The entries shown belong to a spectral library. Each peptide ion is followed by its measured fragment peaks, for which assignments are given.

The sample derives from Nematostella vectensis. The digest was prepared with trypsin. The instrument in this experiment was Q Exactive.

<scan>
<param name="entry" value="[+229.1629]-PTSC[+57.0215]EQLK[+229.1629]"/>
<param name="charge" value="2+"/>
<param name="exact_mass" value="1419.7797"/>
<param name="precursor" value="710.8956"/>
<mass>1263.65 230.17 1262.65 376.27 1191.62 932.43 1245.64 176.16 1402.77 1045.51 156.08 140.05 188.16 489.36 993.52 804.37 617.42 428.27 110.07 746.46 906.49 688.88 1094.57 248.18 675.33 515.30 1063.52 904.43 158.14 400.27 776.38 1258.18 1017.52 1106.52 647.33 1219.63 168.06 1034.49 632.33 886.45 266.08 307.10 487.31 175.12 369.21 164.05 1233.63 600.39 860.54 821.40 1244.64 665.39 355.19 888.39 678.88 1173.61 100.10 138.05 629.84 229.16 384.24 970.53 269.16 150.05</mass>
<i>100 70 27 24 18 17 13 12 12 11 11 11 10 10 10 10 9 8 7 6 6 6 5 5 5 5 5 4 4 4 4 4 4 3 3 3 3 3 2 2 2 2 2 2 2 2 2 2 2 2 2 2 2 2 2 2 2 2 2 1 1 1 1 1</i>
<assignment>"" "whole tag" "" "y(1)" "" "b(6)" "" "" "" "b(7)" "" "" "" "y(2)" "y(6)" "b(5)" "y(3)" "b(2)" "" "y(4)" "y(5)" "" "y(7)" "" "b(4)" "b(3)" "" "a(6)" "" "a(2)" "a(5)" "" "a(7)" "" "a(4)" "" "" "" "" "" "" "" "a(3)" "" "" "" "" "y(3)-NH3" "" "" "" "" "" "" "" "" "" "" "" "" "" "" "" ""</assignment>
</scan>
Confidence: very strong, 99%

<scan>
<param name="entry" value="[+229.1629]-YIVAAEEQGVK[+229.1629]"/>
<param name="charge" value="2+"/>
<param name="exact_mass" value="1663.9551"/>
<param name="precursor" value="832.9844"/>
<mass>230.17 140.05 376.27 393.23 506.32 1508.83 110.07 605.38 176.16 136.08 175.12 676.42 355.19 532.36 307.10 168.06 365.24 188.16 164.05 248.18 1508.62 660.42 1060.58 747.46 325.11 138.05 369.21 1507.85 120.08 343.25 266.08 1159.65 989.54 478.32 158.13 182.06 133.04 789.47 513.25 284.09 918.51 150.05 460.22 718.44 876.50 643.39 792.47 1290.70 1272.73 351.20 315.26 204.09 475.34 1436.80 494.24 1005.54 289.09 1323.50 155.08 158.09 186.08 531.26 523.34 313.24</mass>
<i>100 48 41 33 30 21 19 19 18 15 15 13 12 12 12 12 11 10 10 10 10 9 9 9 8 8 8 8 7 7 7 7 6 6 6 6 6 5 5 5 5 5 5 5 5 5 5 4 4 4 4 4 4 4 4 4 4 4 3 3 3 3 3 3</i>
<assignment>"whole tag" "" "y(1)" "b(1)" "b(2)" "" "" "b(3)" "" "immonium Y" "" "b(4)" "" "y(3)" "" "" "a(1)" "" "" "" "" "y(4)" "y(8)" "b(5)" "" "" "" "" "" "" "" "y(9)" "y(7)" "a(2)" "" "" "" "y(5)" "" "" "y(6)" "" "" "" "b(6)" "y(4)-NH3" "" "" "y(10)" "" "" "" "y(2)" "" "" "b(7)" "" "" "" "" "" "" "" ""</assignment>
</scan>
Confidence: very strong, 99%

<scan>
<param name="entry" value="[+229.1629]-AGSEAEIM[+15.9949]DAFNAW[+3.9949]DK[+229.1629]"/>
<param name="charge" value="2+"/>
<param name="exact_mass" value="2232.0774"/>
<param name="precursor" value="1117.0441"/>
<mass>2169.08 230.17 376.27 140.05 774.38 1099.03 1084.56 176.16 2011.95 574.30 307.10 887.46 110.07 301.21 325.11 279.13 168.06 175.12 645.34 120.08 428.26 859.46 491.30 136.07 164.05 1076.03 188.16 355.19 1282.61 273.21 369.21 2195.03 866.45 546.31 473.33 248.18 529.78 284.09 138.05 229.17 2010.95 266.08 513.25 752.41 186.08 358.23 289.09 681.37 554.27 169.10 116.07 679.85 274.19 520.77 539.34 133.04 445.26 1199.58 664.35 1417.66 1993.91 213.09 437.24 1612.59</mass>
<i>100 83 74 47 35 23 21 19 18 18 17 16 16 16 16 15 15 15 14 13 13 13 12 12 11 11 11 11 10 10 9 9 9 8 8 8 8 8 8 7 7 7 6 6 6 6 6 6 6 6 5 5 5 5 5 5 5 5 5 5 5 5 5 5</i>
<assignment>"" "whole tag" "y(1)" "" "b(6)" "" "y(7)" "" "" "b(4)" "" "b(7)" "" "b(1)" "" "" "" "" "b(5)" "immonium F" "" "a(7)" "y(2)" "" "" "" "" "" "" "a(1)" "" "" "y(5)" "a(4)" "" "" "" "" "" "" "" "" "" "y(4)" "" "b(2)" "" "y(3)" "" "" "" "" "" "" "" "" "b(3)" "y(8)" "y(3)-NH3" "" "" "" "" ""</assignment>
</scan>
Confidence: strong, 90%

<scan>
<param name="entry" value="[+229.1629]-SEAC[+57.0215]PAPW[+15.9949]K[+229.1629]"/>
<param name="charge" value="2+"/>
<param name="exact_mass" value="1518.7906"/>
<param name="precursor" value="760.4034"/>
<mass>230.17 675.40 677.31 845.40 376.27 843.49 446.24 517.28 649.31 140.05 646.32 1501.78 560.34 817.40 176.16 317.20 1361.66 418.25 774.36 188.16 746.43 586.30 657.39 168.06 1003.52 489.29 1074.56 1344.65 266.08 1290.63 645.32 289.21 355.19 433.30 138.05 300.13 158.14 175.12 133.04 369.21 307.10 164.05 1144.52 248.18 664.47 841.38 825.48 578.35 639.36 575.28 182.06 338.20 331.22 284.09 329.24 428.23 689.36 1343.66 287.19 329.13 325.11 661.37 706.92 169.10</mass>
<i>100 84 62 51 49 43 41 36 36 33 31 25 24 22 20 19 19 12 11 11 11 10 10 9 9 8 8 8 7 7 7 7 7 6 6 6 6 6 6 6 6 5 5 5 5 5 5 5 4 4 4 4 4 4 4 4 4 4 4 4 4 3 3 3</i>
<assignment>"whole tag" "y(3)" "b(4)" "b(6)" "y(1)" "y(5)" "b(2)" "b(3)" "a(4)" "" "" "" "y(2)-H2O" "a(6)" "" "b(1)" "" "a(2)" "b(5)" "" "y(4)" "" "y(3)-H2O" "" "y(6)" "a(3)" "y(7)" "" "" "" "" "a(1)" "" "" "" "internal PW[+15.9949]" "" "" "immonium C(cam)" "" "" "" "b(8)" "" "" "" "" "y(2)" "" "" "" "" "" "" "" "b(2)-H2O" "" "" "" "internal AC[+57.0215]P" "" "" "" "internal PA"</assignment>
</scan>
Confidence: strong, 90%